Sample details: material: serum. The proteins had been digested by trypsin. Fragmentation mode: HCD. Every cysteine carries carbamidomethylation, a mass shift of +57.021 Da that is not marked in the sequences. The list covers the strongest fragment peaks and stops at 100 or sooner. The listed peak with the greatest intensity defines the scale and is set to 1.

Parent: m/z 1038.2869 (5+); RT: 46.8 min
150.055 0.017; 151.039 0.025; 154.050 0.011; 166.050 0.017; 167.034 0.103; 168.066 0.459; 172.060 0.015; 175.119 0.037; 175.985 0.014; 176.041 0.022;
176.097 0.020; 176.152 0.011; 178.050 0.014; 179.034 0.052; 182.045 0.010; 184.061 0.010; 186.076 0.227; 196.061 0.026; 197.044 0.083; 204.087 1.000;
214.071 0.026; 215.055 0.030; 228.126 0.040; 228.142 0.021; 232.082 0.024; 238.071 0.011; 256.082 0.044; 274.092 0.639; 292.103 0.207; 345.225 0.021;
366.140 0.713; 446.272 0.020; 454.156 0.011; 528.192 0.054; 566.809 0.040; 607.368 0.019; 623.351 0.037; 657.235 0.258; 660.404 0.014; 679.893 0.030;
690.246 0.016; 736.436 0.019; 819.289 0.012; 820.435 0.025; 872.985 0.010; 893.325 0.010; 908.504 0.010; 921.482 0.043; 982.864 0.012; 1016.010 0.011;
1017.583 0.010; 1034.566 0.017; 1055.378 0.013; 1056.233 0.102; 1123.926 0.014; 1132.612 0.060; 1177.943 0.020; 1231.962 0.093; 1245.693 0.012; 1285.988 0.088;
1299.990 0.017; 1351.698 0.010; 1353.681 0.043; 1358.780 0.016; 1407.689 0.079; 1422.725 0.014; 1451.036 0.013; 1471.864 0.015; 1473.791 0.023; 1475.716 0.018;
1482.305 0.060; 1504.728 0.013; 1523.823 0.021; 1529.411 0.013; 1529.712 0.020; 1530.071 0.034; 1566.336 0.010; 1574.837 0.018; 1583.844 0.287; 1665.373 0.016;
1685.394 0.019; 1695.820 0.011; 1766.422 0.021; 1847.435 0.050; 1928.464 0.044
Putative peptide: LSLHRPALEDLLLGSEANLTCTLTGLR plus an N-glycan near 2223 Da; its composition is open, taking the precursor as the M+1 isotope peak
Probability: 90%
Peaks accounted for: 175.119 = y1, 345.225 = y3, 446.272 = y4, 660.404 = y6, 820.435 = y7, 921.482 = y8, 1034.566 = y9, 607.368 = b5, 1017.583 = b9, 1132.612 = b10, 566.809 = b10(2+), 1245.693 = b11, 623.351 = b11(2+), 1358.780 = b12, 679.893 = b12(2+), 1471.864 = b13, 736.436 = b13(2+), 872.985 = b16(2+), 908.504 = b17(2+), 1475.716 = y14-NH3, 168.066 = HexNAc-2H2O oxonium, 186.076 = HexNAc-H2O oxonium, 204.087 = HexNAc oxonium, 366.140 = HexHexNAc oxonium, 528.192 = Hex2HexNAc oxonium, 1056.233 = Y1(3+), 1123.926 = Y2(3+), 1177.943 = Y3(3+), 1231.962 = Y4(3+), 1285.988 = Y5(3+), 1482.305 = Y0(2+), 1583.844 = Y1(2+), 1685.394 = Y2(2+), 1766.422 = Y3(2+), 1847.435 = Y4(2+), 1928.464 = Y5(2+)